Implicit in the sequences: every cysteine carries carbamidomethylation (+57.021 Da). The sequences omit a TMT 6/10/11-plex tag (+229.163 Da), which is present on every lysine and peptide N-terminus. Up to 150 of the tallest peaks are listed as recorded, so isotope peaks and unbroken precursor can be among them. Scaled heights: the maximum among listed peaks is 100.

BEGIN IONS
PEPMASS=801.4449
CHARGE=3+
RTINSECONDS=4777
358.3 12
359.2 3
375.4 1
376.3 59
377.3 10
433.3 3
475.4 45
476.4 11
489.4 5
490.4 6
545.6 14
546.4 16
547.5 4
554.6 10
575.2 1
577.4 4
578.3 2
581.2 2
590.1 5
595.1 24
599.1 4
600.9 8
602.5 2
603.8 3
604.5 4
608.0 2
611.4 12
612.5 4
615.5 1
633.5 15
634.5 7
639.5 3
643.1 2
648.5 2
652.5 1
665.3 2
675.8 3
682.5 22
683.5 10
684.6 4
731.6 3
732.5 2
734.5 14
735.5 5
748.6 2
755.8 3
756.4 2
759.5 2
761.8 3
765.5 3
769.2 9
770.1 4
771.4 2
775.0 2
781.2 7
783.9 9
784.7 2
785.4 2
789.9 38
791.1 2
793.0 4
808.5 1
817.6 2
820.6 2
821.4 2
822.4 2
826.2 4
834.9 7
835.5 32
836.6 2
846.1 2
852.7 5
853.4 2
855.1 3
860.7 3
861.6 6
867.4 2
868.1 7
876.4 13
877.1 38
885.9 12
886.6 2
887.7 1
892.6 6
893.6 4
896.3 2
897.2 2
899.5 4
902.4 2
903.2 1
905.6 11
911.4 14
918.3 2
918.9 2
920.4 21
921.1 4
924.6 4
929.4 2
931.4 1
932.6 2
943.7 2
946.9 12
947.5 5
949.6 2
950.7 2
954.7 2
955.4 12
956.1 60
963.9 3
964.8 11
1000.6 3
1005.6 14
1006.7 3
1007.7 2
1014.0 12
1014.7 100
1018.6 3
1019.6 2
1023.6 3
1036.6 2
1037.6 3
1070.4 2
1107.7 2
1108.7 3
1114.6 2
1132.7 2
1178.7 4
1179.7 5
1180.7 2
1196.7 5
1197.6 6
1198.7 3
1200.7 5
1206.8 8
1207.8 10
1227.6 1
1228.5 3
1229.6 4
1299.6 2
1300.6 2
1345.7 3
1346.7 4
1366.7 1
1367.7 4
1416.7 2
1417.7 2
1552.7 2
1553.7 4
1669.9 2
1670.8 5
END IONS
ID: QPGVAPINTVCSNTTSAVK
Conf.: 0.99
Modifications: only the fixed ones | Calculated mass: 2401.3041 Da | Explained intensity: 39% | Cleavages seen: 14 of 18 | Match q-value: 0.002 | Neutral mass: 2401.313 Da | Order taken from the database: P2-V4, P6-I7, N8-T9
Fragment ions:
- 358.3: b1
- 359.2: b1 13C
- 376.3: y1
- 377.3: y1 13C
- 475.4: y2
- 476.4: y2 13C
- 545.6: b9-H2O^2+
- 546.4: y3
- 547.5: y3 13C
- 554.6: b9^2+
- 595.1: b10-H2O^2+
- 611.4: b4
- 612.5: b4 13C
- 633.5: y4
- 634.5: y4 13C
- 648.5: y10^2+
- 682.5: b5
- 683.5: b5 13C
- 734.5: y5
- 735.5: y5 13C
- 817.6: y6-H2O
- 835.5: y6
- 836.6: y6 13C
- 885.9: b15^2+
- 892.6: b7
- 893.6: b7 13C
- 949.6: y7
- 950.7: y7 13C
- 955.4: b17-H2O^2+
- 964.8: b17^2+
- 1014.0: b18^2+ or y18-H2O^2+
- 1018.6: y8-H2O
- 1036.6: y8
- 1107.7: b9
- 1196.7: y9
- 1206.8: b10

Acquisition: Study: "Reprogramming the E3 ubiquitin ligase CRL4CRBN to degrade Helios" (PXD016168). Sample: Homo sapiens. Urea lysis, reduction/alkylation, methanol/chloroform precipitation, LysC/trypsin digestion, TMT 11-plex labelling, high-pH reversed-phase fractionation into 24 pooled fractions; nanoLC 190 min gradient on Orbitrap Fusion Lumos. The digestion used trypsin. Measured on Orbitrap Fusion Lumos (CID). MS2 resolution: low (0.5 m/z tolerance).